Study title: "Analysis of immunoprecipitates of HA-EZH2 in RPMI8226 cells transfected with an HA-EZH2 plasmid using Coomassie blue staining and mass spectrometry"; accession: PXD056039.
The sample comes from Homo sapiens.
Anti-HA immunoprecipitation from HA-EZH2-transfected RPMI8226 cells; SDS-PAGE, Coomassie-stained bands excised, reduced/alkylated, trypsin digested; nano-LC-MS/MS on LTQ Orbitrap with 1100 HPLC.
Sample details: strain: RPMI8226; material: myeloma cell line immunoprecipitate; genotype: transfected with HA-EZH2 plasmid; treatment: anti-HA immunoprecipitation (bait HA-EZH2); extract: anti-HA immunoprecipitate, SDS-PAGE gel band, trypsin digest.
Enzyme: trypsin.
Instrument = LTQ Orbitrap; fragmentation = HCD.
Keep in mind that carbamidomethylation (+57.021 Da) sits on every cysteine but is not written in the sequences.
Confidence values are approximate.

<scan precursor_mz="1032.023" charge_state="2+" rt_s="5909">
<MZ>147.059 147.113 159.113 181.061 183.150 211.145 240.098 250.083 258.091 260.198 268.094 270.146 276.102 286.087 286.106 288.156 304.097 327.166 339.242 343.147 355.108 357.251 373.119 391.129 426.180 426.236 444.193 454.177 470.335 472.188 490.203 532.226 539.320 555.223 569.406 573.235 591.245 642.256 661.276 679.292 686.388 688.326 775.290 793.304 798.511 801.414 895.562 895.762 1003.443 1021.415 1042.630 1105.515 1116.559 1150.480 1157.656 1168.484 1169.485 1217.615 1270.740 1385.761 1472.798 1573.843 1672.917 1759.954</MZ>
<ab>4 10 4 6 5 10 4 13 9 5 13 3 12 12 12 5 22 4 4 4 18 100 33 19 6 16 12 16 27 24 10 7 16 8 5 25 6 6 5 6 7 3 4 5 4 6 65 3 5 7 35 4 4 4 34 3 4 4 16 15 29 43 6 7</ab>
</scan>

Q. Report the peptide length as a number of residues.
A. It has 18 residues.

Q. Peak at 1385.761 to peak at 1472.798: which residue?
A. That is a gap of 87.037, so it matches serine (S) (residue mass 87.032).

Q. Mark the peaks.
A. 147.11: y1; 260.20: y2; 357.25: y3; 470.34: y4; 569.41: y5; 798.51: y7; 895.56: y8; 1042.63: y9; 1157.66: y10; 1270.74: y11; 1385.76: y12; 1472.80: y13; 1573.84: y14; 1672.92: y15; 1759.95: y16; 304.10: b2; 391.13: b3; 490.20: b4; 591.25: b5; 793.30: b7; 1021.42: b9; 1168.48: b10; 339.24: y3-H2O; 286.09: b2-H2O; 373.12: b3-H2O; 472.19: b4-H2O; 573.24: b5-H2O; 775.29: b7-H2O; 1150.48: b10-H2O; 276.10: a2; 183.15: int. IP-CO; 211.15: int. IP; 270.15: int. SVT-H2O; 288.16: int. SVT; 327.17: int. PTQ; 426.24: int. PTQV; 539.32: int. PTQVI; 1169.49: b10 iso1

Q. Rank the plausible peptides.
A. E(+14.02)CSVTSDLDFPTQVIPLK
Confidence: 90%

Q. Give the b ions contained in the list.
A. b2, b3, b4, b5, b7, b9 and b10.